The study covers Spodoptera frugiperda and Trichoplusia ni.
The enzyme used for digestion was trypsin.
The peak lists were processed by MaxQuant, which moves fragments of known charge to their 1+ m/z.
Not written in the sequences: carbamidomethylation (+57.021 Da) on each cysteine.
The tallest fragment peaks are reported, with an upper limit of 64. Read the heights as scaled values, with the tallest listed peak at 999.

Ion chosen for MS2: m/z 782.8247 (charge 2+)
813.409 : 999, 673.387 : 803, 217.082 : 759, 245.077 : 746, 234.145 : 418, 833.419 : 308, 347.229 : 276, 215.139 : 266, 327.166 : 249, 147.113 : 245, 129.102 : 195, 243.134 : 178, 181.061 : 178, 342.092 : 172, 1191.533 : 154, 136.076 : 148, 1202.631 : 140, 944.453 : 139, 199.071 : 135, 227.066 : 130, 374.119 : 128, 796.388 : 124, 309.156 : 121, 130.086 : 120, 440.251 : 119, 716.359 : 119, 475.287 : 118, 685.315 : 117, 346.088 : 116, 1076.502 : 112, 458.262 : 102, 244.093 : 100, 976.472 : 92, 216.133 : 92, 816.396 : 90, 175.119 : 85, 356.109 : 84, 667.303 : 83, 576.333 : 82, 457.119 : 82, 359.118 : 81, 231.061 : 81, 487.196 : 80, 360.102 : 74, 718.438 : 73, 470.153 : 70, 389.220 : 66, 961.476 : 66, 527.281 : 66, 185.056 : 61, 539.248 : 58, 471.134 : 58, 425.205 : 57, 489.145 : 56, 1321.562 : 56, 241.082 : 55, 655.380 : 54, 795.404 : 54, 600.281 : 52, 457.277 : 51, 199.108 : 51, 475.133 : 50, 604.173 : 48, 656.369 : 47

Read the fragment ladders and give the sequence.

The precursor ion (m/z 782.8247, charge 2+) has a neutral mass of 1563.635 Da.

y-ion series, C-terminus onward, starting at 19.018 (water plus a proton):
y1 147.113: +128.095 = K
y2 234.145: +87.032 = S
y3 347.229: +113.084 = L/I
y4 475.287: +128.058 = Q
y5 576.333: +101.046 = T
y6 673.387: +97.054 = P
y7 833.419: +160.032 = C(+57.02)
y8 961.476: +128.057 = Q
y9 1076.502: +115.026 = D
y10 1191.533: +115.031 = D
Last y ion to whole peptide (MH+): 373.11 = a gap, not read here

For the b series, read from the N-terminus and start from a proton (1.007):
b2 245.077: +244.070 = a mass that would fit D + E, or M(+15.99) + P
b3 374.119: +129.042 = E
b4 489.145: +115.026 = D
b5 604.173: +115.028 = D

What the steps support is {244.070}EDDQCPTQLSK; they leave the rest open. Each L may be isoleucine.

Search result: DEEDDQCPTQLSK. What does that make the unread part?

244.070: DE, 244.070 by calculation
Calculated mass 1563.636 Da; observed 1563.635 Da.

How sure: confident
Peak labels:
129.102	y1-18
130.086	y1-17
147.113	y1
199.108	PT internal
216.133	y2-18
217.082	a2
227.066	b2-18
231.061	DD internal
234.145	y2
244.093	DQ internal
245.077	b2
309.156	PTQ-18 internal
327.166	PTQ internal
342.092	EDD-18 internal
347.229	y3
356.109	b3-18
359.118	DDQ internal
360.102	EDD internal
374.119	b3
440.251	PTQL internal
457.277	y4-18
458.262	y4-17
471.134	b4-18
475.287	y4
487.196	QCPT internal
489.145	b4
527.281	PTQLS internal
576.333	y5
604.173	b5
655.380	y6-18
673.387	y6
816.396	y7-17
833.419	y7
944.453	y8-17
961.476	y8
1076.502	y9
1191.533	y10